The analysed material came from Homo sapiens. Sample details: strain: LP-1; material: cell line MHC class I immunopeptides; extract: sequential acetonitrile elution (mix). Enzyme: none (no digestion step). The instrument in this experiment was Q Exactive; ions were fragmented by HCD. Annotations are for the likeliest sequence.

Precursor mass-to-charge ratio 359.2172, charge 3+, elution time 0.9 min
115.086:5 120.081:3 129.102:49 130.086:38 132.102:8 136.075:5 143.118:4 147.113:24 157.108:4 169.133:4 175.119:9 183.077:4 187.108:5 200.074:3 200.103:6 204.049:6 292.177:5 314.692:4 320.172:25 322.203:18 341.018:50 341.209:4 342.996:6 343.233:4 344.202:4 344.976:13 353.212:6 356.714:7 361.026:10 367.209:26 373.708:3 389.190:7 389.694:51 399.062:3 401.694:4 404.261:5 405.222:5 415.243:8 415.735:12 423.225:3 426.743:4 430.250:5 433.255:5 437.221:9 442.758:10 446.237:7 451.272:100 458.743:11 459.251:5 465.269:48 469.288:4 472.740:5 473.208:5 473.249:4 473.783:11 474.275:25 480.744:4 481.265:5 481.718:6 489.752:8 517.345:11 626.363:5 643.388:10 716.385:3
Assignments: 147.113 (y1 +K) | 343.233 (y3 +PV) | 643.388 (y6 +GSR) | 320.172 (b2 +RY) | 433.255 (b3 +L) | 367.209 (b6++ +GSR) | 415.735 (b7++ +P) | 465.269 (b8++ +V) | 129.102 (y1-H2O) | 130.086 (y1-NH3) | 626.363 (y6-NH3) | 415.243 (b3-H2O) | 473.249 (b4-NH3) | 716.385 (b6-NH3) | 292.177 (a2) | 353.212 (parent-H2O+++) | 136.075 (Imm-Y)
Assignment: RYLGSRPVK - 99%
Theoretical neutral mass: 1074.6298 Da | Precursor mass error: -0.0 ppm | Intensity explained: 36% | Bond coverage: 5 of 8 | From protein: Splicing factor 3B subunit 3 (SF3B3, Q15393) | Measured neutral mass: 1074.630 Da